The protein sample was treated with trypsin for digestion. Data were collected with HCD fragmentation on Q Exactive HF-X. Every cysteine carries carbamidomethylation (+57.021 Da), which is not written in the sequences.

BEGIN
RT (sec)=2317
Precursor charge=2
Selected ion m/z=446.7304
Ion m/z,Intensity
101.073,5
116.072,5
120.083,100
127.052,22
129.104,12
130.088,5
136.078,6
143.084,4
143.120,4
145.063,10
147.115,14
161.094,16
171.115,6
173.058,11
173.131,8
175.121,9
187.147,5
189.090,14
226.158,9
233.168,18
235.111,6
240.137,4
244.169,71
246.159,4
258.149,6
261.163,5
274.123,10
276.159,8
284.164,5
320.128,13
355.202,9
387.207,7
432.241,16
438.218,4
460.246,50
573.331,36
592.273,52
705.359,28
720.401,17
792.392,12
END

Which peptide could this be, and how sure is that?
1. GDFLSEPK: 0.99

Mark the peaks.
147.12 = y1 | 244.17 = y2 | 460.25 = y4 | 573.33 = y5 | 720.40 = y6 | 173.06 = b2 | 320.13 = b3 | 129.10 = y1-H2O | 130.09 = y1-NH3 | 226.16 = y2-H2O | 355.20 = y3-H2O | 145.06 = a2 | 438.22 = precursor-NH3++ | 233.17 = int FL-CO | 261.16 = int FL | 120.08 = F immonium
Further peaks fit a co-eluting peptide: TSICWAR/2 at m/z 447.22, with 175.12 = y1 | 189.09 = b2 | 246.16 = y2 | 432.24 = y3 | 592.27 = y4 | 705.36 = y5 | 792.39 = y6